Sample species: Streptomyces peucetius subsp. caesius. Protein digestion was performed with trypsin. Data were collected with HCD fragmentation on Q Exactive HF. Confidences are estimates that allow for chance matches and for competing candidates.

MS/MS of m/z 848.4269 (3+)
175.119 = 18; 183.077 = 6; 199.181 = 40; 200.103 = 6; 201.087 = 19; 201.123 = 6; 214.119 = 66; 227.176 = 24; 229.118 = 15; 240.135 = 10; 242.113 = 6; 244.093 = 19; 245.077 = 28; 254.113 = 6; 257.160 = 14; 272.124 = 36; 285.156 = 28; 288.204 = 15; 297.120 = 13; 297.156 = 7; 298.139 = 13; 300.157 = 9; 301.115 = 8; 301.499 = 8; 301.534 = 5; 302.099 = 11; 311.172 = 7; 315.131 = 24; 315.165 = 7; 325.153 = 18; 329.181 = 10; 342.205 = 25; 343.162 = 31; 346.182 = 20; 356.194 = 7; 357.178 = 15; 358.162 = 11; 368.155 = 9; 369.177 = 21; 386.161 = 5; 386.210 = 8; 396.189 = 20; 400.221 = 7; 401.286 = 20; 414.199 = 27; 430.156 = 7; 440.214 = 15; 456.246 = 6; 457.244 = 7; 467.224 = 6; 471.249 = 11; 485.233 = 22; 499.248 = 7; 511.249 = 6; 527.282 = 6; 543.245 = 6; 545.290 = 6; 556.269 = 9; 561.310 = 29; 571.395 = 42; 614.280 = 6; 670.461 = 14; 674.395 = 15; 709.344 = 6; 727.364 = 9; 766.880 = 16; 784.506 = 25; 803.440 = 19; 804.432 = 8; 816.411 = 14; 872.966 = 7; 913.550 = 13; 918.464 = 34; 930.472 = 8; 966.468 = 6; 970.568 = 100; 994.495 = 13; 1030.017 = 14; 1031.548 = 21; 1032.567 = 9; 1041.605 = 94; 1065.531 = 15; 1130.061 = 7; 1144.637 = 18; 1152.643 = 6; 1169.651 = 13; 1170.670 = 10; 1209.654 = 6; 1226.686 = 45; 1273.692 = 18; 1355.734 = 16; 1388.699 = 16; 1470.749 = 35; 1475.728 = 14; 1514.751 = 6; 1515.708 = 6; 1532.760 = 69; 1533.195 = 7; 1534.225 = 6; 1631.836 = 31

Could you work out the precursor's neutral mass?
2542.259 Da, calculated as (m/z − 1.00728) × 3.

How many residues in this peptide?
26 amino acid residues.

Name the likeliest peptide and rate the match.
AAAAEAAGADIVGSDELIDEISKGNR
How sure: very strong

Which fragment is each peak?
175.119 → y1
346.182 → y3
561.310 → y5
674.395 → y6
803.440 → y7
918.464 → y8
1031.548 → y9
1144.637 → y10
1273.692 → y11
1388.699 → y12
1475.728 → y13
1532.760 → y14
766.880 → y14 2+
1631.836 → y15
816.411 → y15 2+
872.966 → y16 2+
930.472 → y17 2+
994.495 → y19 2+
1030.017 → y20 2+
1065.531 → y21 2+
1130.061 → y22 2+
214.119 → b3
285.156 → b4
414.199 → b5
485.233 → b6
556.269 → b7
457.244 → y4-NH3
329.181 → y6-NH3 2+
1514.751 → y14-H2O
1515.708 → y14-NH3
396.189 → b5-H2O
467.224 → b6-H2O
257.160 → a4
200.103 → internal AAG
244.093 → internal GAD
254.113 → internal AAE-H2O
272.124 → internal AAE
300.157 → internal ADI
315.131 → internal AGAD
342.205 → internal LID
343.162 → internal AAAE
357.178 → internal GADI
358.162 → internal DEL
471.249 → internal DELI

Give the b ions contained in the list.
b3, b4, b5, b6 and b7.

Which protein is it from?
Large ribosomal subunit protein uL1 (rplA, A0ABY6I9X2), residues 83 to 108.

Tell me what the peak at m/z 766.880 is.
The ion y14 2+ accounts for m/z 766.880: the last 14 residues (GSDELIDEISKGNR), charge 2+.